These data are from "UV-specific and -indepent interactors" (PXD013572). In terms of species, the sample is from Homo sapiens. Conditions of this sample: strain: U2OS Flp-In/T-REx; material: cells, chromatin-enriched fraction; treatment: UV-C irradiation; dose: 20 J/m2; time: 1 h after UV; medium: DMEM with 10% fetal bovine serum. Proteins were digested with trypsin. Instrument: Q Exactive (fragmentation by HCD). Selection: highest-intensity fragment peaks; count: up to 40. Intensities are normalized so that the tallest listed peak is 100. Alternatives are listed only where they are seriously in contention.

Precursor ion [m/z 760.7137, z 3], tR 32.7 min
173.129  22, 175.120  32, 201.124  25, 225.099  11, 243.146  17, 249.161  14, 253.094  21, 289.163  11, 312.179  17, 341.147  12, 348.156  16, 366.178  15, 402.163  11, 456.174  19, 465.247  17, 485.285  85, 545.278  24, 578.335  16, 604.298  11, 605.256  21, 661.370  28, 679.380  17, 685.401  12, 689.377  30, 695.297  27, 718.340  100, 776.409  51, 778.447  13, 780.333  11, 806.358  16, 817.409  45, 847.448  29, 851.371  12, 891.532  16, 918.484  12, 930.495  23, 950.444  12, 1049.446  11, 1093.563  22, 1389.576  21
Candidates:
- DHIVLTVLPDQDQSDEAQEK | 0.99
Modified residues: none; Intensity explained: 29%; Bonds covered: 10 of 19; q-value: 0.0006; Protein: Ribosomal oxygenase 2 (RIOX2, Q8IUF8); Residues: 370-389; Taxon: Homo sapiens; Observed mass: 2279.119 Da
Peak assignments: 225.099 a2; 253.094 b2; 341.147 int PDQ; 366.178 b3; 456.174 int PDQD; 465.247 b4; 578.335 b5; 604.298 y5; 661.370 b6-H2O; 679.380 b6; 695.297 y12²⁺; 778.447 b7; 806.358 y7; 891.532 b8; 1049.446 y9; 1389.576 y12